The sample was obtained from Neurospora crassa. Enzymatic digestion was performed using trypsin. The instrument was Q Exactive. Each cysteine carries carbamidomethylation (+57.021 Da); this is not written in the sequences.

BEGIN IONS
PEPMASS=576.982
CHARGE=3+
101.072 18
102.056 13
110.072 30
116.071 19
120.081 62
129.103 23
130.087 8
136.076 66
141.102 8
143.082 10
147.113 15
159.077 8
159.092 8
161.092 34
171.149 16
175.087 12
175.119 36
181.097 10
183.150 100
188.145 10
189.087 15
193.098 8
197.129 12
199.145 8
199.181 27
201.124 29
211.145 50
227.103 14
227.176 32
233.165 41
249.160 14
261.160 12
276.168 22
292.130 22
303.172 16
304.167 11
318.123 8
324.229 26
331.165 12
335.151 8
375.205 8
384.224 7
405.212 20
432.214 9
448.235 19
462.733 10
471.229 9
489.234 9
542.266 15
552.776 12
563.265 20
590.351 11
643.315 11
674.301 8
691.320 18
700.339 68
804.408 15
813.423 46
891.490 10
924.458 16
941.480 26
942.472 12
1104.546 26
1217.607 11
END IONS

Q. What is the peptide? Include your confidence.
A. TSPILLYQIGTHETR
Match probability: 99%

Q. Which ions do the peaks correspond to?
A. Q immonium = 101.07, E immonium = 102.06, H immonium = 110.07, Y immonium = 136.08, a2 = 161.09, y1 = 175.12, b2 = 189.09, y2 = 276.17, int PIL = 324.23, y3 = 405.21, y8-NH3++ = 462.73, y4 = 542.27, y9++ = 552.78, y5 = 643.32, y6 = 700.34, y7 = 813.42, y8-NH3 = 924.46, y8 = 941.48, y9 = 1104.55

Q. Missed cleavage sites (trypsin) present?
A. No site was missed.

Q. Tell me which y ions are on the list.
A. y1, y2, y3, y4, y5, y6, y7, y8 and y9.

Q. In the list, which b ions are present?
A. b2.

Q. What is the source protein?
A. Squalene monooxygenase (NCU08280, Q7S8B3), residues 270 to 284.